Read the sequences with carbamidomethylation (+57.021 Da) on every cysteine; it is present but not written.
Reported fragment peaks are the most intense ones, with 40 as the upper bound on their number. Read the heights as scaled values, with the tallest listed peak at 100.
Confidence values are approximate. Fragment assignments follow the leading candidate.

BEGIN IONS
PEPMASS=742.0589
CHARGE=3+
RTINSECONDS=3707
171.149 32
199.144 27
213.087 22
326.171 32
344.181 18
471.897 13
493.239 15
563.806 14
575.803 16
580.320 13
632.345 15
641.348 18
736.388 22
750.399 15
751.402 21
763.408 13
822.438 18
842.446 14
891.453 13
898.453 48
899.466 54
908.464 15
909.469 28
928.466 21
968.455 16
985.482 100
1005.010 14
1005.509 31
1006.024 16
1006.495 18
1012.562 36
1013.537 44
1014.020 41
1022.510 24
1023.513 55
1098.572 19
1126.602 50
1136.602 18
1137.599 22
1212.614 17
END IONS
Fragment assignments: {"y8": 985.482, "b10": 1126.602, "y7": 898.453, "b9": 1012.562, "a2": 171.149, "y17-NH3++ iso1": 1005.509, "b2": 199.144, "prec-NH3+++": 736.388, "y9": 1098.572, "y10": 1212.614, "y8-NH3": 968.455, "b10++": 563.806, "y17-NH3++": 1005.010, "y4": 580.320}
Peptide matches:
- VVVVRCEGINISGNFYRNK - fairly high
Mods: only the fixed ones
Error: -1.5 ppm
Matched intensity: 42%
Backbone bonds with an ion: 6 of 18
Taxon: Homo sapiens
Neutral mass: 2223.155 Da
Order not shown by the fragments: V3-I9, G13-F15, Y16-K19

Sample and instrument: The sample was obtained from Homo sapiens. Recorded for this sample: strain: NB4; material: cells; medium: RPMI-1640; method: label-free nanoLC-MS/MS, Q Exactive, Top10 HCD. The peptides come from proteins digested with trypsin. Dissociation method: HCD.